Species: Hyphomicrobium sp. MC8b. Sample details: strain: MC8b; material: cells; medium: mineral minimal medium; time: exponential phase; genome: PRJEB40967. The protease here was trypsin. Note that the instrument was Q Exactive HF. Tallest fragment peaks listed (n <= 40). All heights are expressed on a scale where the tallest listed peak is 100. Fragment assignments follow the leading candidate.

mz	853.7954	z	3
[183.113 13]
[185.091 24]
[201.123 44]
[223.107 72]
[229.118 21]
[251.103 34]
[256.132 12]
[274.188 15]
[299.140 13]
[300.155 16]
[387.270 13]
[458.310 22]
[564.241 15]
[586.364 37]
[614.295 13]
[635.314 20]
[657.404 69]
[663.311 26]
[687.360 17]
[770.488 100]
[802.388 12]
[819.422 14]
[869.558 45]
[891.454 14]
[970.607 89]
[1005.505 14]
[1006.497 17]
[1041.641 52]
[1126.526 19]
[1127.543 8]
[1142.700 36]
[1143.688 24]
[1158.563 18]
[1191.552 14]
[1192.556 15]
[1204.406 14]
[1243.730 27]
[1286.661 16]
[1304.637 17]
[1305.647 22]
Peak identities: 770.49 is y7 | 970.61 is y9 | 657.40 is y6 | 1041.64 is y10 | 869.56 is y8 | 201.12 is a2 | 586.36 is y5 | 1142.70 is y11 | 1243.73 is y12 | 458.31 is y4 | 229.12 is b2 | 1158.56 is b12 | 687.36 is b7 | 300.16 is b3 | 274.19 is y2 | 387.27 is y3 | 802.39 is b8
Best hit: EVASKTADLAGDGTTTATVLAQAIVR, 99%
PTMs: none | Molecular formula: C108H187N31O40 | Theoretical neutral mass: 2558.3552 Da | Precursor mass error: +3.6 ppm | Residues the ladder does not order: E1-V2, S4-A7, L9-D12, G13-T14, V25-R26